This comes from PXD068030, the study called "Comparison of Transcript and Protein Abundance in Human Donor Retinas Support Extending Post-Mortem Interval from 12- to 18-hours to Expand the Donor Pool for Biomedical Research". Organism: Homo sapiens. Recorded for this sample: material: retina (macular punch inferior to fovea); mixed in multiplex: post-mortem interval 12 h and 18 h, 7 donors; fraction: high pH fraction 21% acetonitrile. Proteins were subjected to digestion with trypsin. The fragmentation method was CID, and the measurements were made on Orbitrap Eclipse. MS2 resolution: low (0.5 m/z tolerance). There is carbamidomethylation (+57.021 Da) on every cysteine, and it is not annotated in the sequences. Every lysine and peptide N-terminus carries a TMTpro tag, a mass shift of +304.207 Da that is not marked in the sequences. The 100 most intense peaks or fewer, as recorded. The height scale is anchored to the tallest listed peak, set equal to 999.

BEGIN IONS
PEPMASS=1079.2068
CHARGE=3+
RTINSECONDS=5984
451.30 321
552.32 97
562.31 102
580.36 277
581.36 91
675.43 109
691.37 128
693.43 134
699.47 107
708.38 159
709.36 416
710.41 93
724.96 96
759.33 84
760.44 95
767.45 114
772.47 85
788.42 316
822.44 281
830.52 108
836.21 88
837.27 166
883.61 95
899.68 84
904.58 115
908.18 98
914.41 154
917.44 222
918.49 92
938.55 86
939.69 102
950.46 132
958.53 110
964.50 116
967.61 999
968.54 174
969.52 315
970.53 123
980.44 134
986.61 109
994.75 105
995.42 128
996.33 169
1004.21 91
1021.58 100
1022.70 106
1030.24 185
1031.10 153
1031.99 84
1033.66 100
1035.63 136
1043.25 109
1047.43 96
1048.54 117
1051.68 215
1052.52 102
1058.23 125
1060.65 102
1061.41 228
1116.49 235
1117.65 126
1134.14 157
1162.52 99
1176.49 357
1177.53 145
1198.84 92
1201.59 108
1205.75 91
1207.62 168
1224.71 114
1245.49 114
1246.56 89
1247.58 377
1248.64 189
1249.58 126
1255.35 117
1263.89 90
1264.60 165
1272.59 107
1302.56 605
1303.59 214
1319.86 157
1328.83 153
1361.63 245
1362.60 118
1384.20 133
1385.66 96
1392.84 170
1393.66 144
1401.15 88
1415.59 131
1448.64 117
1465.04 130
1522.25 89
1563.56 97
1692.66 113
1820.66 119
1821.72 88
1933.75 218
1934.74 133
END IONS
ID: QELIECVANSDEQLGEM(ox)FLEEK (prob. 99%)
Mods: oxidation on M17
Chemical formula: C126[13C]14H225N29[15N]4O49S2
Backbone bonds with an ion: 17 of 21
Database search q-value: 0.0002
Source protein: Elongation factor G, mitochondrial (GFM1, Q96RP9)
Protein's organism: Homo sapiens
Order not shown by the fragments: Q1-L3, C6-V7, D11-E12
Explained peaks: y1 451.30; y2 580.36; y3 709.36; y4 822.44; y5 969.52; y6 1116.49; y7 1245.49; y8 1302.56; y9 1415.59; y9 2+ 708.38; y10 2+ 772.47; y18 2+ 1224.71; b3 675.43; b4 788.42; b5 917.44; b7 1176.49; b8 1247.58; b9 1361.63; b10 1448.64; b12 1692.66; b14 2+ 967.61; b16 2+ 1060.65; b17 2+ 1134.14; b18 2+ 1207.62; y3-H2O 691.37; b14-H2O 2+ 958.53; b21-H2O 2+ 1384.20; a4 760.44; b2 or y2-H2O 562.31; b20 2+ or y20-H2O 2+ 1328.83; y2 iso1 581.36; y3 iso1 710.41; b5 iso1 918.49; y5 iso1 970.53; y6 iso1 1117.65; b7 iso1 1177.53; y7 iso1 1246.56; b8 iso1 1248.64; y8 iso1 1303.59; b9 iso1 1362.60